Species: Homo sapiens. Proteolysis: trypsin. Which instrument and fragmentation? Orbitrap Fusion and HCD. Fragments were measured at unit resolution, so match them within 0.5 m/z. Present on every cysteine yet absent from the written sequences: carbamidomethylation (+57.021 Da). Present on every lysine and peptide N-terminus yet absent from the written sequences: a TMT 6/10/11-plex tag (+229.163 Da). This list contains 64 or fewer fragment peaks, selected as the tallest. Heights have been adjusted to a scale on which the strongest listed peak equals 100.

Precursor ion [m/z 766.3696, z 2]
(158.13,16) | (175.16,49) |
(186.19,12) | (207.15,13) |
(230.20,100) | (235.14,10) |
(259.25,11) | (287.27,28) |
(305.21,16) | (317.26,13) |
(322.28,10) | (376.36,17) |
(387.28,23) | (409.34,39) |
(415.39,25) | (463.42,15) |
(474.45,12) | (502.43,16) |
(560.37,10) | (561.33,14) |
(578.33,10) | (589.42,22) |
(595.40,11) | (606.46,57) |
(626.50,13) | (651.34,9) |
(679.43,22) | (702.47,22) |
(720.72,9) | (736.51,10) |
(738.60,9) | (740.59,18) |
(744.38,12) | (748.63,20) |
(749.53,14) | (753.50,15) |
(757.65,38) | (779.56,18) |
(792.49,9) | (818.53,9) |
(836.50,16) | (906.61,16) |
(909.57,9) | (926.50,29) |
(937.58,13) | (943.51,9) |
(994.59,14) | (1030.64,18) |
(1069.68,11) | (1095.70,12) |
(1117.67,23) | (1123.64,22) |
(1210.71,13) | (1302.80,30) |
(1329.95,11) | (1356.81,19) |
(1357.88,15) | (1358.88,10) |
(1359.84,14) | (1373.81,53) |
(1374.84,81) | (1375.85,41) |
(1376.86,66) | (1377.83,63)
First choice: GQSSW(kyn)GTGESFR
Posterior probability: 90%
Calculated monoisotopic mass: 1530.7266 Da | Mass error: -1.3 ppm | Intensity explained: 37% | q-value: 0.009 | Precursor neutral mass: 1530.725 Da
Ions assigned: [(175.16, "y(1)"), (259.25, "a(1)"), (287.27, "b(1)"), (322.28, "y(2)"), (387.28, "a(2)"), (409.34, "y(3)"), (415.39, "b(2)"), (474.45, "a(3)"), (502.43, "b(3)"), (578.33, "y(5)-NH3"), (589.42, "b(4)"), (595.40, "y(5)"), (679.43, "y(6)-NH3"), (753.50, "y(7)"), (757.65, "p-H2O++"), (779.56, "b(5)"), (818.53, "b(6)-H2O"), (836.50, "b(6)"), (909.57, "a(7)"), (926.50, "y(8)-NH3"), (937.58, "b(7)"), (943.51, "y(8)"), (994.59, "b(8)"), (1030.64, "y(9)"), (1117.67, "y(10)"), (1123.64, "b(9)"), (1210.71, "b(10)")]